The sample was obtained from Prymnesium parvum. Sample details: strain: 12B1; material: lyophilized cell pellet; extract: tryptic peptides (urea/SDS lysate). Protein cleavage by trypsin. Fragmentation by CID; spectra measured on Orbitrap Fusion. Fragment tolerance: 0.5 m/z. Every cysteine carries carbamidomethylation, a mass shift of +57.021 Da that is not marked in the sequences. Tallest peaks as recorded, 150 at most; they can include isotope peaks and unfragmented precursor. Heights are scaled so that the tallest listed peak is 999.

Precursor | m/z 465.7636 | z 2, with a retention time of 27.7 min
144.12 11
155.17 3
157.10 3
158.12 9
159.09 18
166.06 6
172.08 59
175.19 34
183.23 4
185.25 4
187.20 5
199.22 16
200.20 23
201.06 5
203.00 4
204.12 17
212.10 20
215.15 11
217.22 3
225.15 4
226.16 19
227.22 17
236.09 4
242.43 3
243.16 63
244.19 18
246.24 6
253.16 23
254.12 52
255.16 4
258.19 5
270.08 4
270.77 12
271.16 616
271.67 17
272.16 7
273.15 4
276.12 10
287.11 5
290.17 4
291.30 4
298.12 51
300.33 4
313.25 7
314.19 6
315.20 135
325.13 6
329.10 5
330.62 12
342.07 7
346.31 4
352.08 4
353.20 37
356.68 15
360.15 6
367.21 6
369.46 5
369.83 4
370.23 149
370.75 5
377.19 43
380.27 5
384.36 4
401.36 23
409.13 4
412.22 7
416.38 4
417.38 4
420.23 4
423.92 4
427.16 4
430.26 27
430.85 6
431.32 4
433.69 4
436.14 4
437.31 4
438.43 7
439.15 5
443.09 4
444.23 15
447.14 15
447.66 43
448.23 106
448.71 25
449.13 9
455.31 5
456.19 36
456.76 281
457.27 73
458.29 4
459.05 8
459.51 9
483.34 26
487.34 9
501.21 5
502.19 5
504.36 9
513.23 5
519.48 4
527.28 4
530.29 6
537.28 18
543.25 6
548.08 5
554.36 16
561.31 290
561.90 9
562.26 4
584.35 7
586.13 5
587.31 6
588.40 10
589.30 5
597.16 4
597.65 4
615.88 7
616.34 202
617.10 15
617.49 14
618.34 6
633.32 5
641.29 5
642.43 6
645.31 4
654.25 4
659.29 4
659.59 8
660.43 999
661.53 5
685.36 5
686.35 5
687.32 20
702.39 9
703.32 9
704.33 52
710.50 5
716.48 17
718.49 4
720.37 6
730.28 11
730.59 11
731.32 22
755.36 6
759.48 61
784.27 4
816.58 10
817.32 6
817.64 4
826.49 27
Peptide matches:
1. NGVVIATEK (prob. 99%)
Mods: none
Chemical formula: C40H71N11O14
Theoretical neutral mass: 929.5182 Da
Precursor mass error: -6.0 ppm
Protein: Proteasome subunit alpha type (AB1Y20_021481, A0AB34JLN7)
Neutral mass: 929.513 Da
Ions assigned:
| m/z | ion |
|---|---|
| 377.19 | y3 |
| 448.23 | y4 |
| 561.31 | y5 |
| 660.43 | y6 |
| 759.48 | y7 |
| 172.08 | b2 |
| 271.16 | b3 |
| 370.23 | b4 |
| 483.34 | b5 |
| 430.26 | y4-H2O |
| 253.16 | b3-H2O |
| 254.12 | b3-NH3 |
| 353.20 | b4-NH3 |
| 243.16 | a3 |
| 456.76 | p-H2O++ |
| 661.53 | y6 isotope |